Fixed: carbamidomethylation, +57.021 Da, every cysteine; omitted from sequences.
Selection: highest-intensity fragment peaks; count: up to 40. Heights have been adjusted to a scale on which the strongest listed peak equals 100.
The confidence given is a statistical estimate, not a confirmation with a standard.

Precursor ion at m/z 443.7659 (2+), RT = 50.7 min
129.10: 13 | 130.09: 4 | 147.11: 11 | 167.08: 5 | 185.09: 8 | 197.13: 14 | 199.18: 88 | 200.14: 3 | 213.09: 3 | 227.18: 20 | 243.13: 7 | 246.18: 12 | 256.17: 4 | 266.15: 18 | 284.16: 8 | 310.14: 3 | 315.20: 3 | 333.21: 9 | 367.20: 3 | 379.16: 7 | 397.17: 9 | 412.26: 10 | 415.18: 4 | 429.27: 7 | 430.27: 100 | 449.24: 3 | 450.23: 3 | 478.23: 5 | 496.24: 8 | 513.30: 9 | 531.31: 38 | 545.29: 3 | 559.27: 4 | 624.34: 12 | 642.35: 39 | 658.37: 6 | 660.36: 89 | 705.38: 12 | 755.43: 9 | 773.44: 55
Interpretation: LLETPSVK (0.99)
Modifications: none | Precursor mass error: +0.1 ppm | Share of listed intensity explained: 83% | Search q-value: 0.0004 | Protein: Uncharacterized protein (g.16032, A0A1B6H2X9) | Precursor neutral mass: 885.517 Da
Fragment matches:
129.10: 13 = y1-H2O | 130.09: 4 = y1-NH3 | 147.11: 11 = y1 | 167.08: 5 = PS-H2O internal | 185.09: 8 = PS internal | 197.13: 14 = unassigned | 199.18: 88 = a2 | 200.14: 3 = unassigned | 213.09: 3 = unassigned | 227.18: 20 = b2 | 243.13: 7 = LE internal | 246.18: 12 = y2 | 256.17: 4 = unassigned | 266.15: 18 = PSV-H2O internal | 284.16: 8 = PSV internal | 310.14: 3 = unassigned | 315.20: 3 = y3-H2O | 333.21: 9 = y3 | 367.20: 3 = unassigned | 379.16: 7 = unassigned | 397.17: 9 = unassigned | 412.26: 10 = y4-H2O | 415.18: 4 = ETPS internal | 429.27: 7 = unassigned | 430.27: 100 = y4 | 449.24: 3 = unassigned | 450.23: 3 = unassigned | 478.23: 5 = unassigned | 496.24: 8 = unassigned | 513.30: 9 = y5-H2O | 531.31: 38 = y5 | 545.29: 3 = unassigned | 559.27: 4 = unassigned | 624.34: 12 = unassigned | 642.35: 39 = y6-H2O | 658.37: 6 = unassigned | 660.36: 89 = y6 | 705.38: 12 = unassigned | 755.43: 9 = y7-H2O | 773.44: 55 = y7

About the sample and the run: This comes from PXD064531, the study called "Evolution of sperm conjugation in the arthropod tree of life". The sample: organism: Cuerna striata; material: spermatostyles (pooled from several males); extract: SDS-PAGE gel slice, in-gel tryptic digest; fraction: gel slice 3. Enzyme used for proteolysis: trypsin. For these measurements the instrument was Orbitrap Fusion Lumos.